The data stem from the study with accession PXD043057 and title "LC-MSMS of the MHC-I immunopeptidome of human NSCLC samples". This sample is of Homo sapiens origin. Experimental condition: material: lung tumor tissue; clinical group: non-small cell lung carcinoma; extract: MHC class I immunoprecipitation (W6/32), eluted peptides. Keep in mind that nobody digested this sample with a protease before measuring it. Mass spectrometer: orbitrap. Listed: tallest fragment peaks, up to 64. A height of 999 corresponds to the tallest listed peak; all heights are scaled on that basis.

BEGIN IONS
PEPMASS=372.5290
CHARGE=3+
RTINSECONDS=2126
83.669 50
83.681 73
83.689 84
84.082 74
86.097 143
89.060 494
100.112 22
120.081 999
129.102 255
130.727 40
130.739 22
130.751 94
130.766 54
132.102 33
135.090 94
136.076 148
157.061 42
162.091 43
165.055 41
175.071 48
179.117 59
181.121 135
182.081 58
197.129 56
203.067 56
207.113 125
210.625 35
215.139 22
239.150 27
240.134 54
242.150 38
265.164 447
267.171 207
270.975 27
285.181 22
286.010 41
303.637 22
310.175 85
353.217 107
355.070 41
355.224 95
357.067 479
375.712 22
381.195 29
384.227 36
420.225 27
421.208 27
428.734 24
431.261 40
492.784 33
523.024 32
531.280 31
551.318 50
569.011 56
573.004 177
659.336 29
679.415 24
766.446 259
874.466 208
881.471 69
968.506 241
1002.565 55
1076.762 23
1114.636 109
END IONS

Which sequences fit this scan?
FSDSKIQKY [high, 99%]

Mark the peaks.
84.082 is imm(K-NH3); 86.097 is imm(L/I); 120.081 is imm(F); 136.076 is imm(Y); 182.081 is y1; 207.113 is a2; 310.175 is y2; 420.225 is y3-H2O; 421.208 is y3-NH3; 551.318 is y4; 679.415 is y5; 766.446 is y6; 881.471 is y7; 968.506 is y8

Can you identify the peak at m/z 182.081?
mz=182.081; ion=y1; description=the last residue (Y), charge 1+

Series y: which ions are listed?
y1, y2, y4, y5, y6, y7 and y8.

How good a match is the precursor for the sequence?
A theoretical m/z of 372.5292 puts the error at -0.6 ppm.